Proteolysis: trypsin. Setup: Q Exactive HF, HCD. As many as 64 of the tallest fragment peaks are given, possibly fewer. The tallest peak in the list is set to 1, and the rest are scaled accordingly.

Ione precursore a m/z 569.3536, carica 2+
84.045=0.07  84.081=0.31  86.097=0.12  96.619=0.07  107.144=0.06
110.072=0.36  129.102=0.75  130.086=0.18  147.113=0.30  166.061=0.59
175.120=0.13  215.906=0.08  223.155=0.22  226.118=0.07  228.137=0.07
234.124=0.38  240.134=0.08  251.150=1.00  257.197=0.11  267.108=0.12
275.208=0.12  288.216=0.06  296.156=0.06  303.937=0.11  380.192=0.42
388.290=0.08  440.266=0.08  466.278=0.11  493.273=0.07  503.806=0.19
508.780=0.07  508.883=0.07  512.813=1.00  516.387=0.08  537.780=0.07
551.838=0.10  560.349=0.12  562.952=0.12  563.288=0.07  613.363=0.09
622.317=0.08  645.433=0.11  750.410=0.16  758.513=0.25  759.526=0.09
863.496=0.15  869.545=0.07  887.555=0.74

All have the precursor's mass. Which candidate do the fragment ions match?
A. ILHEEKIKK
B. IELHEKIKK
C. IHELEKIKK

Option: C; peptide: IHELEKIKK. Matching b and y ions: 10 for A, 10 for B and 14 for C.

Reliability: 99%
Ion assignments:
  147.113 y1
  275.208 y2
  388.290 y3
  516.387 y4
  645.433 y5
  758.513 y6
  887.555 y7
  512.813 y8(2+)
  251.150 b2
  380.192 b3
  493.273 b4
  622.317 b5
  750.410 b6
  863.496 b7
  129.102 y1-H2O
  130.086 y1-NH3
  257.197 y2-H2O
  869.545 y7-H2O
  503.806 y8-H2O(2+)
  223.155 a2
  560.349 p-H2O(2+)
  267.108 int. HE
  84.045 immonium E-H2O
  84.081 immonium K-NH3
  86.097 immonium L/I
  110.072 immonium H